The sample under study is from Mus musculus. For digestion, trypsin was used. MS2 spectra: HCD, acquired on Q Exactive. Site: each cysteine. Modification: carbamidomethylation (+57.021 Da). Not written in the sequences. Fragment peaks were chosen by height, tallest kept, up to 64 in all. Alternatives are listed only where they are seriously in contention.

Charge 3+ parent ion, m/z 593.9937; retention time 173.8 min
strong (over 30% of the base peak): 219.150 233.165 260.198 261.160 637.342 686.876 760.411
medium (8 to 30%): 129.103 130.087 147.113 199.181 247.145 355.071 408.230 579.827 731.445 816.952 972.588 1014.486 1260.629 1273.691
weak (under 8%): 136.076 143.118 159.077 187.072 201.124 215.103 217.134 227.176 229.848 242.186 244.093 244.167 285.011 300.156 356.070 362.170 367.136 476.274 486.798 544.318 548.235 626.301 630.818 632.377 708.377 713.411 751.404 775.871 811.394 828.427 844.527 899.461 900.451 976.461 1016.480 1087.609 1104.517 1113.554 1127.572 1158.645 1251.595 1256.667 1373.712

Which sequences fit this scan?
FLFVDADQIVRTDLK
Chance of being right: 0.99

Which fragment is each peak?
233.165 is a2; 760.411 is y13++; 260.198 is y2; 261.160 is b2; 637.342 is y11++; 686.876 is y12++; 219.150 is int(FV-CO); 147.113 is y1; 129.103 is y1-H2O; 1273.691 is y11; 579.827 is y10++; 130.087 is y1-NH3; 731.445 is y6; 972.588 is y8; 247.145 is int(FV); 816.952 is y14++; 408.230 is b3; 362.170 is int(FVD); 844.527 is y7; 632.377 is y5; 1087.609 is y9; 486.798 is y8++; 751.404 is y13-H2O++; 242.186 is y2-H2O; 1158.645 is y10; 215.103 is int(VD); 1256.667 is y11-NH3; 544.318 is y9++; 159.077 is int(DA-CO); 244.093 is int(DQ); 187.072 is int(DA); 476.274 is y4

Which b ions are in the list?
b2 and b3.

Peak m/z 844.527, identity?
m/z 844.527 corresponds to y7, i.e. the last 7 residues (IVRTDLK), charge 1+.

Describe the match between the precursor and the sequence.
A theoretical m/z of 593.9928 puts the error at +1.5 ppm.